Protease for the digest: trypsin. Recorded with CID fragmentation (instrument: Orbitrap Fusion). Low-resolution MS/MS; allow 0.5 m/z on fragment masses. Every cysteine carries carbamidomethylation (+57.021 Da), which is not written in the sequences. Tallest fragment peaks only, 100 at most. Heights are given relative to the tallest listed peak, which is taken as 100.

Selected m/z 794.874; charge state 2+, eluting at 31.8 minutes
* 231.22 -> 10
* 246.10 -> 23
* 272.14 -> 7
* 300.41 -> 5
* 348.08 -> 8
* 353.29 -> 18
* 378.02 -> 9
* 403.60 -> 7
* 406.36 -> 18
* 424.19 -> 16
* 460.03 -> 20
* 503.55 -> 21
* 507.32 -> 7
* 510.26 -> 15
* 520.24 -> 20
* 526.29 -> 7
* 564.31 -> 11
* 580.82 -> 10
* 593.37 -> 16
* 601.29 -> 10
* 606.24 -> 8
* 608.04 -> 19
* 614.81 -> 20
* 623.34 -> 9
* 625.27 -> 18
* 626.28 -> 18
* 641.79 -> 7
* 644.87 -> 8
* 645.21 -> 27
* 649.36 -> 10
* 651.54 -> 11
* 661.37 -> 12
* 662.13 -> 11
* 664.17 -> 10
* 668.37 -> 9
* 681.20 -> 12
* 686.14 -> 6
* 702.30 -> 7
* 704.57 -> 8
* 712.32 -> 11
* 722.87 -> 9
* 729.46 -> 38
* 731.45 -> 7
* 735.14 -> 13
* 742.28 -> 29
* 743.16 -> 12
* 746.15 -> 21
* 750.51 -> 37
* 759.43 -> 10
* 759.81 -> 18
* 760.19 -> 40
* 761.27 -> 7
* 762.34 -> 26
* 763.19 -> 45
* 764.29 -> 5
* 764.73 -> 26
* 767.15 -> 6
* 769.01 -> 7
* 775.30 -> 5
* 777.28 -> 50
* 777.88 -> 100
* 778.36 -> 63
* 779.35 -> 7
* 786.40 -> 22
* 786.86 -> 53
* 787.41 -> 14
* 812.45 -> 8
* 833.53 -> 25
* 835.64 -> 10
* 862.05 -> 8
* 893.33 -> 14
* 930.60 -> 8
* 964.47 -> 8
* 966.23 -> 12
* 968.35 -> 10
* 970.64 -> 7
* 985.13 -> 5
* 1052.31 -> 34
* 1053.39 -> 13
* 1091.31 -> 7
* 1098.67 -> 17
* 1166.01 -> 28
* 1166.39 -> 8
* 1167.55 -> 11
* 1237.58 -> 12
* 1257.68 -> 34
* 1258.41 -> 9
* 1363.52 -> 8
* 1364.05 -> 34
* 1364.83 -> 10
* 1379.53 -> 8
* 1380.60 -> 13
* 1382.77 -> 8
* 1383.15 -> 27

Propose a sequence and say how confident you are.
AHGSANSMTAGTGLSAR
Estimated probability: 99%
Close rivals: none found

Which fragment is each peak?
y2 = 246.10; b4 = 353.29; b5-H2O = 406.36; b5 = 424.19; y5 = 503.55; a6 = 510.26; b6-H2O = 520.24; b7 = 625.27; y7 = 661.37; y16-H2O 2+ = 750.51; prec-NH3 2+ = 786.86; y9 = 833.53; y10 = 964.47; y15 = 1380.60

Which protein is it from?
HTH cro/C1-type domain-containing protein (AB1Y20_005775, A0AB34J0D0), residues 42 to 58.

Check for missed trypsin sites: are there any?
None present.

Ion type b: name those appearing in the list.
b4, b5 and b7.